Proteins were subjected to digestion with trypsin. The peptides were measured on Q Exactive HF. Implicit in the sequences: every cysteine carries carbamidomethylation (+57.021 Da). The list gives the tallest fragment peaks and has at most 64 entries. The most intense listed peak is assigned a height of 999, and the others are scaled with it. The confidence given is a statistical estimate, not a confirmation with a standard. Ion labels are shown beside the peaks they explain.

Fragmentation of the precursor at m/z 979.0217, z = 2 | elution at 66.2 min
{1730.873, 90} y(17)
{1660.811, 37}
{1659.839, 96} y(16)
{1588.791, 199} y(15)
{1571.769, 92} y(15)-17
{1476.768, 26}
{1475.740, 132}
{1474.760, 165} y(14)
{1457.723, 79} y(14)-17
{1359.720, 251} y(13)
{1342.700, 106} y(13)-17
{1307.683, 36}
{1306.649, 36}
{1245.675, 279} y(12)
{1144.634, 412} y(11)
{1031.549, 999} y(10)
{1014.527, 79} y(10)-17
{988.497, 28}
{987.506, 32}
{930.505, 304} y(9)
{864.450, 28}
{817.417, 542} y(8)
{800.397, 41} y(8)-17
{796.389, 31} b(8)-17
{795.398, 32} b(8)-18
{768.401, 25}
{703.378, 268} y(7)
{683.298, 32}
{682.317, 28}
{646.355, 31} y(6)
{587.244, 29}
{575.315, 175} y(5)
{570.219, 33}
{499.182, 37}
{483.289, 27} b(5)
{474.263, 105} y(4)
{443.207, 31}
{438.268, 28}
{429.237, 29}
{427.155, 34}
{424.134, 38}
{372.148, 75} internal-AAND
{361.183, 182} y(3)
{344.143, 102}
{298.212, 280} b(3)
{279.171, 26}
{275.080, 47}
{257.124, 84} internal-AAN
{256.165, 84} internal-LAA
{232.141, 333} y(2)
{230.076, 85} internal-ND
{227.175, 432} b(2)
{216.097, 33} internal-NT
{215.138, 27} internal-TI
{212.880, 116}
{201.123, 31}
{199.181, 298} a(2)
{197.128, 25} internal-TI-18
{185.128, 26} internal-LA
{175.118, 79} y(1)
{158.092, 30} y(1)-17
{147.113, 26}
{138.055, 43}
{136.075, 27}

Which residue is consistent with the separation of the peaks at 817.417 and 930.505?
Gap 113.088: leucine or isoleucine (L/I), residue mass 113.084.

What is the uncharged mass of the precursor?
Using (m/z − 1.00728) × 2, the mass is 1956.029 Da.

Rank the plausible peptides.
1. LLAANDNTITLNGATLEGR	confident, 99%

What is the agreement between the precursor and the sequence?
The calculated m/z is 979.0211, so the error is +0.6 ppm.

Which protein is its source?
Uncharacterized protein (DPMN_185310, A0A9D4DK61), residues 496 to 514.

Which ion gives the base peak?
You are looking at y(10) at m/z 1031.549, which corresponds to the last 10 residues (TLNGATLEGR), charge 1+.

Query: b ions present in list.
b2, b3 and b5.